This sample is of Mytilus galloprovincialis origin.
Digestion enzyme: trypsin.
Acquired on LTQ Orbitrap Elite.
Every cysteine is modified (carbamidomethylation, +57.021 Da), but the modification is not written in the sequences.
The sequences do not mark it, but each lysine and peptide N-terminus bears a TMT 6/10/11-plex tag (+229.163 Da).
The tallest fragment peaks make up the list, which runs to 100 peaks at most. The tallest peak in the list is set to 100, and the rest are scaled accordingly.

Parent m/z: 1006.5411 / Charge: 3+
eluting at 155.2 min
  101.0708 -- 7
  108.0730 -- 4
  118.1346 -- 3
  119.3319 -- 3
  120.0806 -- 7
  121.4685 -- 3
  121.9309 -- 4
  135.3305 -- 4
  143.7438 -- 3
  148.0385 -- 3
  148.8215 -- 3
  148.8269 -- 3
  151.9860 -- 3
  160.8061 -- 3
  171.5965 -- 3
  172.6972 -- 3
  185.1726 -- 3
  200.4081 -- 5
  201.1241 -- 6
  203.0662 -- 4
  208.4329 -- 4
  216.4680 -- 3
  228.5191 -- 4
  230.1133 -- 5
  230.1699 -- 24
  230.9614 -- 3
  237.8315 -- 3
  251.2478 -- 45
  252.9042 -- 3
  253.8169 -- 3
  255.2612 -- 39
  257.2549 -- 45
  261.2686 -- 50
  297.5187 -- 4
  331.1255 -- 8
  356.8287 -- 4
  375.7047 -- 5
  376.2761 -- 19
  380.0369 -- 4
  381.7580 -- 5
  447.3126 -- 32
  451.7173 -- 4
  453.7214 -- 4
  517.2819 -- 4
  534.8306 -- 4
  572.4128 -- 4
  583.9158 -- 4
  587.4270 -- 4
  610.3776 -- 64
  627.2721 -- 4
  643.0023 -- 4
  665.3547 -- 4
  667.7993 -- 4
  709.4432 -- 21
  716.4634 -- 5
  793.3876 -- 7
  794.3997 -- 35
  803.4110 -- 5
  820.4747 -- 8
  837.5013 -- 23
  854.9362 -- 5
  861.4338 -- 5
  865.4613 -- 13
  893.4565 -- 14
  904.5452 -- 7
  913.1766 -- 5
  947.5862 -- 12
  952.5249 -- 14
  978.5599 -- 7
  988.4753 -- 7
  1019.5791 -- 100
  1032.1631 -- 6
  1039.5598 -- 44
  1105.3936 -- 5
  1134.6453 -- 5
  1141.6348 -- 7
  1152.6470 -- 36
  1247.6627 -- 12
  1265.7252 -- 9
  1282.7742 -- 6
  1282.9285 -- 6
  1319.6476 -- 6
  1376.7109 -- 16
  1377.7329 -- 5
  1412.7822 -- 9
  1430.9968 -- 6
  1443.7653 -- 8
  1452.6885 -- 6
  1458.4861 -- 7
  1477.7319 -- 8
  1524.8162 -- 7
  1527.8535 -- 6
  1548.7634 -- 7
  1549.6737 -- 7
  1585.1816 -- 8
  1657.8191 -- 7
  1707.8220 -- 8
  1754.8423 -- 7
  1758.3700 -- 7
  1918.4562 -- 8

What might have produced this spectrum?
KESTDPMETQFLLSDQVYAK (confidence 99%)

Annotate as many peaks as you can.
101.0708	Q immonium
120.0806	F immonium
201.1241	internal-LS
203.0662	internal-SD
230.1133	internal-TQ
230.1699	tag ion
331.1255	internal-SDQ
376.2761	y1
447.3126	y2
587.4270	b1
610.3776	y3
709.4432	y4
716.4634	b2
794.3997	b10-H2O^2
803.4110	b10^2
820.4747	y5-NH3
837.5013	y5
904.5452	b4
952.5249	y6
1019.5791	b5
1039.5598	y7
1134.6453	y8-H2O
1152.6470	y8
1247.6627	b7
1265.7252	y9
1376.7109	b8
1412.7822	y10
1477.7319	b9